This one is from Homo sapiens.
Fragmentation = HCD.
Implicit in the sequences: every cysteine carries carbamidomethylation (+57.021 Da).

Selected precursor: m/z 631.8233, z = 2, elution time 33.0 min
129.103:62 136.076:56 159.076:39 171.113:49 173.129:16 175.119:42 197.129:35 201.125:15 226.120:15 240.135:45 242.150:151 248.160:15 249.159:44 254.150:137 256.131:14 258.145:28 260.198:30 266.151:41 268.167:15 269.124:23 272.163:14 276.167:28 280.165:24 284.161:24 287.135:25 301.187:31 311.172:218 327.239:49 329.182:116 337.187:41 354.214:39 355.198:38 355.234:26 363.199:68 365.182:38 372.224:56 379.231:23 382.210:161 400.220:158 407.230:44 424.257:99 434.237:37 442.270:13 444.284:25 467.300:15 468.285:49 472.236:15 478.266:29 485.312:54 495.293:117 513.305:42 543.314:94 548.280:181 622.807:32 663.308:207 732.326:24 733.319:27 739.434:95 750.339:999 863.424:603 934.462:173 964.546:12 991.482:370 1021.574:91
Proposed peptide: ASLGAISDNASTR
Assignment confidence: 99%
Also possible: none found
Mods: none
Elemental formula: C50H87N17O21
Calculated mass: 1261.6262 Da
Matched intensity: 77%
Matched peaks:
ion	m/z
y1 +R	175.119
y2 +T	276.167
y3 +S	363.199
y4 +A	434.237
y5 +N	548.280
y6 +D	663.308
y7 +S	750.339
y8 +I	863.424
y9 +A	934.462
y10 +G	991.482
b2 +AS	159.076
b3 +L	272.163
b4 +G	329.182
b5 +A	400.220
b6 +I	513.305
y7-18	732.326
y7-17	733.319
b3-18	254.150
b4-18	311.172
b5-18	382.210
b6-18	495.293
a4	301.187
a5	372.224
a6	485.312
internal LG	171.113
internal SL-28	173.129
internal SL	201.125
internal SLG-18	240.135
internal LGA	242.150
internal SLG	258.145
internal LGAI	355.234